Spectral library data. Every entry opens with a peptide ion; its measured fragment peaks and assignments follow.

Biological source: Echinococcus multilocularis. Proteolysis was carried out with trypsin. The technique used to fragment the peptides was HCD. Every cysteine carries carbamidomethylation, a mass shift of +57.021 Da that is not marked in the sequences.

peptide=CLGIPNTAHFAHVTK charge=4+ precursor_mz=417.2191
115.087 Th / 10
120.081 Th / 32 (immonium F)
127.087 Th / 18
129.102 Th / 100 (y1-H2O)
130.087 Th / 15 (y1-NH3)
133.043 Th / 18 (a1)
136.076 Th / 39
143.118 Th / 40
147.113 Th / 28 (y1)
155.117 Th / 10
157.133 Th / 65
159.092 Th / 9
159.113 Th / 7
161.039 Th / 7
171.113 Th / 11
173.129 Th / 13
175.091 Th / 14
175.119 Th / 26
185.129 Th / 14
185.165 Th / 15
187.108 Th / 9
201.123 Th / 9
203.084 Th / 7
212.103 Th / 9
215.048 Th / 6
229.098 Th / 13
230.150 Th / 7 (y2-H2O)
232.075 Th / 10
235.108 Th / 7
240.134 Th / 8
244.165 Th / 13
246.127 Th / 51 (a2)
248.160 Th / 14 (y2)
257.161 Th / 8
258.145 Th / 10
263.105 Th / 13
274.121 Th / 13 (b2)
275.171 Th / 12
275.208 Th / 10
288.203 Th / 45
302.628 Th / 13
302.673 Th / 11
329.191 Th / 10
331.143 Th / 25 (b3)
356.172 Th / 7 (int(AHF))
376.186 Th / 11
388.257 Th / 8
420.227 Th / 9 (y7++)
436.229 Th / 15
444.232 Th / 8 (b4)
503.312 Th / 7
531.283 Th / 8
535.322 Th / 10
613.347 Th / 7
631.374 Th / 19
632.348 Th / 11
645.384 Th / 7
650.349 Th / 42
659.383 Th / 8
676.361 Th / 7
702.387 Th / 8 (y6)
719.369 Th / 17
720.381 Th / 8
845.505 Th / 8
Confidence in the match: 99%

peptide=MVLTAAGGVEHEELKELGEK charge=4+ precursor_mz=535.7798
152.107 Th / 7
155.081 Th / 6 (int(TA-H2O))
155.118 Th / 4
158.100 Th / 40
169.134 Th / 5
173.092 Th / 15 (int(TA))
173.128 Th / 5
175.119 Th / 4
185.165 Th / 9
187.144 Th / 19 (int(LT-CO))
195.088 Th / 5
197.128 Th / 16 (int(LT-H2O))
199.181 Th / 13
200.139 Th / 6
201.123 Th / 13
203.121 Th / 100 (a2)
215.139 Th / 10 (int(LT))
216.341 Th / 18
216.363 Th / 4
219.150 Th / 6
228.135 Th / 8
231.116 Th / 29 (b2)
239.114 Th / 14
247.145 Th / 7
249.099 Th / 3 (int(EH-H2O))
257.124 Th / 4 (int(AAGG))
267.109 Th / 6 (int(EH))
268.165 Th / 11
276.156 Th / 4 (y2)
291.165 Th / 5
299.061 Th / 4
302.634 Th / 6
303.170 Th / 3
333.177 Th / 14 (y3)
341.220 Th / 4
348.191 Th / 19
352.200 Th / 5 (y6++)
446.260 Th / 11 (y4)
467.237 Th / 3
505.260 Th / 4
557.290 Th / 4 (y5-H2O)
575.305 Th / 9 (y5)
579.327 Th / 9
661.831 Th / 4 (y11-H2O++)
670.835 Th / 5 (y11++)
693.413 Th / 3
699.342 Th / 8
703.397 Th / 7 (y6)
774.457 Th / 3
777.388 Th / 14 (y14++)
778.404 Th / 4
791.430 Th / 4
812.424 Th / 6
812.911 Th / 14 (y15++)
816.475 Th / 5 (y7)
848.432 Th / 8 (y16++)
898.957 Th / 4 (y17++)
912.495 Th / 4
922.420 Th / 4
945.524 Th / 8 (y8)
1074.574 Th / 10 (y9)
1211.615 Th / 7 (y10)
1212.600 Th / 4
1340.654 Th / 4 (y11)
Confidence in the match: 99%

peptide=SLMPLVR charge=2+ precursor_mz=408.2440
60.045 Th / 3 (a1)
61.011 Th / 3
69.071 Th / 3
70.066 Th / 100 (immonium P)
72.082 Th / 12 (immonium V)
84.045 Th / 10
84.082 Th / 18
86.097 Th / 60 (immonium L/I)
87.056 Th / 12
98.060 Th / 2
102.055 Th / 10
104.053 Th / 43 (immonium M)
110.072 Th / 30
115.087 Th / 4
120.081 Th / 43
129.102 Th / 17
130.086 Th / 7
136.076 Th / 3
143.118 Th / 5
147.113 Th / 8
158.093 Th / 2 (y1-NH3)
172.072 Th / 3
173.129 Th / 87 (a2)
175.119 Th / 20 (y1)
183.149 Th / 5 (int(PL-CO))
187.145 Th / 3
191.118 Th / 7
195.088 Th / 4
195.113 Th / 6
199.107 Th / 7
199.181 Th / 3
201.123 Th / 37 (b2)
211.144 Th / 7 (int(PL))
212.103 Th / 3
217.134 Th / 12
218.152 Th / 4
219.113 Th / 3
223.155 Th / 4
227.102 Th / 5
242.666 Th / 18 (y4++)
245.128 Th / 7
251.150 Th / 7
257.161 Th / 4 (y2-NH3)
266.126 Th / 3
274.187 Th / 4 (y2)
302.639 Th / 3
308.171 Th / 3
310.213 Th / 2 (int(PLV))
324.154 Th / 6
331.690 Th / 7
337.187 Th / 6
342.181 Th / 7
355.208 Th / 3
387.272 Th / 6 (y3)
412.230 Th / 7
443.230 Th / 2
467.300 Th / 4 (y4-NH3)
471.225 Th / 2
484.324 Th / 55 (y4)
486.305 Th / 4
525.316 Th / 3
599.387 Th / 3
615.365 Th / 18 (y5)
662.371 Th / 2
Confidence in the match: 99%